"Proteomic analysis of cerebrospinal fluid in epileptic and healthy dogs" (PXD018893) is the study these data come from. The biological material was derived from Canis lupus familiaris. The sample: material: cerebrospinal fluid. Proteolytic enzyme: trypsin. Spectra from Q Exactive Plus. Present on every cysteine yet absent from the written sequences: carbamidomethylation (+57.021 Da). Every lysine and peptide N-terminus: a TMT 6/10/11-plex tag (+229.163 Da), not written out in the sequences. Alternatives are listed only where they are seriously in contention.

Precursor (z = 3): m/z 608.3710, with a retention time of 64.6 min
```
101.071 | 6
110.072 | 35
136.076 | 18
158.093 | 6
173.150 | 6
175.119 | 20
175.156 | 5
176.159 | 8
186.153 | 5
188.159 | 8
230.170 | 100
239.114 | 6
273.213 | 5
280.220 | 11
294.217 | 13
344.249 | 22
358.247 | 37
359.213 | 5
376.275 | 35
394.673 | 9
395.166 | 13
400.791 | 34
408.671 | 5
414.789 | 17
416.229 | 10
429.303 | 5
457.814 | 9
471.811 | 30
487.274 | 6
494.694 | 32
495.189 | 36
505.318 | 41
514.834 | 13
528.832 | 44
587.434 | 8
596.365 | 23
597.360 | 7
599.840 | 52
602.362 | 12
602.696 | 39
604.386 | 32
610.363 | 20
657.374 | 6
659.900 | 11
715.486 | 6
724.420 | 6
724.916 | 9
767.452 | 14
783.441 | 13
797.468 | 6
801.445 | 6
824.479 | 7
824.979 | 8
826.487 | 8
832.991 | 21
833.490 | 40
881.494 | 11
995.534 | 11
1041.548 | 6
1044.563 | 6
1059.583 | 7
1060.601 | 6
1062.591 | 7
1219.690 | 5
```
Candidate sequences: {"KQINNYVEK": "99%"}
Modifications: only the fixed ones; Mass error: -0.5 ppm; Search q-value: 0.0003; Precursor neutral mass: 1822.091 Da; Order not fixed by the main ion series: none
Peaks accounted for: {"101.071": "imm. Q", "136.076": "imm. Y", "230.170": "tag ion", "294.217": "b1(2+)", "358.247": "b2(2+)", "376.275": "y1", "414.789": "b3(2+)", "471.811": "b4(2+)", "505.318": "y2", "528.832": "b5(2+)", "587.434": "b1", "602.362": "precursor-18(3+)", "602.696": "precursor-17(3+)", "604.386": "y3", "610.363": "b6(2+)", "659.900": "b7(2+)", "715.486": "b2", "724.420": "b8(2+)", "724.916": "b8(2+) isotope", "767.452": "y4", "881.494": "y5", "995.534": "y6"}